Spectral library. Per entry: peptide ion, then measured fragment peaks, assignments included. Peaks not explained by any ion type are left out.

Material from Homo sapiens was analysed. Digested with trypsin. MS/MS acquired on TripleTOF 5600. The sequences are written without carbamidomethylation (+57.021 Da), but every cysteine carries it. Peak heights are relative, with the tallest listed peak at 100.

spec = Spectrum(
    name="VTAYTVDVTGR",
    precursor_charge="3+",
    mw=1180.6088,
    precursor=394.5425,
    MZ=[136.075,173.130,175.116,187.107,201.127,215.102,232.141,254.146,316.159,318.143,333.186,336.155,432.255,435.223,518.253,529.271,536.271,547.282,646.341,732.354,750.365],
    intensity=[8,4,6,10,7,11,13,6,10,4,60,8,37,7,16,5,11,100,5,6,11],
    annotation=["imm(Y)","a2","y1","int VD-CO","b2","int VD","y2","b3-H2O","y3-NH3","int TAY-H2O","y3","int TAY","y4","b4","b5-H2O","y5-H2O","b5","y5","y6","b7-H2O","b7"]
)
Confidence in the match: almost certain